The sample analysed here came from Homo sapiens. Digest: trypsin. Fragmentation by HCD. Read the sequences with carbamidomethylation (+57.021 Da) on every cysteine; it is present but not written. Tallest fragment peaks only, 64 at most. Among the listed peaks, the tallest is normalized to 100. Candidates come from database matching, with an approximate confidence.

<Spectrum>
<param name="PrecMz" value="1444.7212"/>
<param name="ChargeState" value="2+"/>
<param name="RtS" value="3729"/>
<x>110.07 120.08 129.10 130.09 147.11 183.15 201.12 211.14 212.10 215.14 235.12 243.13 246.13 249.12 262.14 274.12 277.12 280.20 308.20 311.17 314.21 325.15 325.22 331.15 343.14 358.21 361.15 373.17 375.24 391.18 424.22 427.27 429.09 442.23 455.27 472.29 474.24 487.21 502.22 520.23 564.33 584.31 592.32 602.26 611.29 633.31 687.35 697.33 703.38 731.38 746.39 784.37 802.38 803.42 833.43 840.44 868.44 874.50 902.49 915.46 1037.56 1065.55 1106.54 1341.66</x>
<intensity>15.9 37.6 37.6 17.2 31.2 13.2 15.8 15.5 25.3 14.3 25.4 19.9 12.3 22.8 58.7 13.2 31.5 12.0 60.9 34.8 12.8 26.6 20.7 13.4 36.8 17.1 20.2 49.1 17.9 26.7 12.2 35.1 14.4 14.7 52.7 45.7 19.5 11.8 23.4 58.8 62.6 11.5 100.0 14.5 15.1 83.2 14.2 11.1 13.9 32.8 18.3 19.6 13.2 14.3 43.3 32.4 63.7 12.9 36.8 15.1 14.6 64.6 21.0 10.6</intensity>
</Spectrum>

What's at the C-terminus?
Lysine (K)

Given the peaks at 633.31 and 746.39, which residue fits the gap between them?
Taking the difference yields 113.08, in agreement with leucine or isoleucine (L/I), residue mass 113.08.

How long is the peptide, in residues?
25 residues.

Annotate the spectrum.
147.11,y1
262.14,y2
391.18,y3
520.23,y4
633.31,y5
746.39,y6
833.43,y7
1106.54,y9
277.12,b2
584.31,b5
731.38,b6
868.44,b7
1341.66,b11
129.10,y1-H2O
130.09,y1-NH3
373.17,y3-H2O
502.22,y4-H2O
249.12,a2
703.38,a6
840.44,a7
308.20,PPL internal
311.17,PNV internal
314.21,LSI internal
343.14,TVC-H2O internal
358.21,PLF internal
361.15,TVC internal
442.23,PSGTV internal
455.27,PPLF internal
474.24,PNVY internal
487.21,LEED internal
592.32,PPLFH internal
602.26,PSGTVC internal
110.07,Imm-H
120.08,Imm-F

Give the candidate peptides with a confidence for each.
FEPPLFHPNVYPSGTVCLSILEEDK, 99%

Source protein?
SUMO-conjugating enzyme UBC9 (UBE2I, P63279), residues 77 to 101.

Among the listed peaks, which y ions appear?
y1, y2, y3, y4, y5, y6, y7 and y9.

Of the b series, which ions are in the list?
b2, b5, b6, b7 and b11.

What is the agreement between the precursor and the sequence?
The mass error is +6.1 ppm, as the calculated m/z is 1444.7124.